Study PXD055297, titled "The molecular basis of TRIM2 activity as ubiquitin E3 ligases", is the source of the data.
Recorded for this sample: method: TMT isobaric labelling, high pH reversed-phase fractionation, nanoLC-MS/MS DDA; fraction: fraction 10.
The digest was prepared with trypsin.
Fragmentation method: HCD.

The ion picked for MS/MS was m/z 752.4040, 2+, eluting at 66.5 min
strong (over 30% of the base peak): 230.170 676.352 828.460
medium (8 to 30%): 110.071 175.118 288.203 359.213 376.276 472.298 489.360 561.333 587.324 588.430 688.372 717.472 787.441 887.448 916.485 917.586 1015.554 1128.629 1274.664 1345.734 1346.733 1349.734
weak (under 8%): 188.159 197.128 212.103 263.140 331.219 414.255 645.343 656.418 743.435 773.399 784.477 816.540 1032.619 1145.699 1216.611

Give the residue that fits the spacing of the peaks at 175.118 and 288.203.
The spacing comes out at 113.085. That corresponds to leucine or isoleucine (L/I), residue mass 113.084.

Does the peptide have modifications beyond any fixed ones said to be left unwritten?
Yes, as follows: a TMT 6/10/11-plex tag on the N-terminus.

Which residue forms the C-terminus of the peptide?
Arginine (R)

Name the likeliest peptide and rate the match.
(tmt)-PSFDPNLSELR [0.99]

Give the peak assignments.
{"175.118": "y1", "288.203": "y2", "828.460": "y7", "414.255": "b2", "676.352": "b4", "773.399": "b5", "887.448": "b6", "1216.611": "b9", "230.170": "intact tag"}

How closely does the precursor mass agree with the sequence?
m/z calculated: 752.4039. Resulting error: +0.2 ppm.